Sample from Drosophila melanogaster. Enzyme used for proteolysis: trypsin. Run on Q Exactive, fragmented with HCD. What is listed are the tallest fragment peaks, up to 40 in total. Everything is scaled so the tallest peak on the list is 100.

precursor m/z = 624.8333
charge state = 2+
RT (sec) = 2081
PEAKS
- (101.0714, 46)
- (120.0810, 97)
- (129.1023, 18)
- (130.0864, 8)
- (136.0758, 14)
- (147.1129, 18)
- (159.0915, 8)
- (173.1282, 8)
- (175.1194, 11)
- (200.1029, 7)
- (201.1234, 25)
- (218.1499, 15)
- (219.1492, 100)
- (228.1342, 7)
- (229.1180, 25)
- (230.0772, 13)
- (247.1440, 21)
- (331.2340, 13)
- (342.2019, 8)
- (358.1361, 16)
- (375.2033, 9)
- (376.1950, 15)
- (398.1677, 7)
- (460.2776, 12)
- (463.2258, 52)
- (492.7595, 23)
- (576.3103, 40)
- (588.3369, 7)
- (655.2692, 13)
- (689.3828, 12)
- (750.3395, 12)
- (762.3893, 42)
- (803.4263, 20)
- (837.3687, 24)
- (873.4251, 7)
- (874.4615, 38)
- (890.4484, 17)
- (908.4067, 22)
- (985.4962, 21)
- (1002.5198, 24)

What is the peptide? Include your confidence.
FVQANTQELAK 99%

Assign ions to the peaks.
{"147.1129": "y1+", "218.1499": "y2+", "331.2340": "y3+", "460.2776": "y4+", "588.3369": "y5+", "689.3828": "y6+", "803.4263": "y7+", "874.4615": "y8+", "1002.5198": "y9+", "247.1440": "b2+", "375.2033": "b3+", "129.1023": "y1-H2O+", "130.0864": "y1-NH3+", "201.1234": "y2-NH3+", "985.4962": "y9-NH3+", "492.7595": "y9-H2O++", "219.1492": "a2+", "200.1029": "int QA", "228.1342": "int VQ", "101.0714": "Imm-Q", "120.0810": "Imm-F"}

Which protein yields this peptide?
Serrate RNA effector molecule homolog (Ars2, Q9V9K7), residues 799 to 809 (other genes whose proteins hold it: 1).

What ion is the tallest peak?
The ion a2+ accounts for m/z 219.1492: the first 2 residues (FV), charge 1+, minus CO.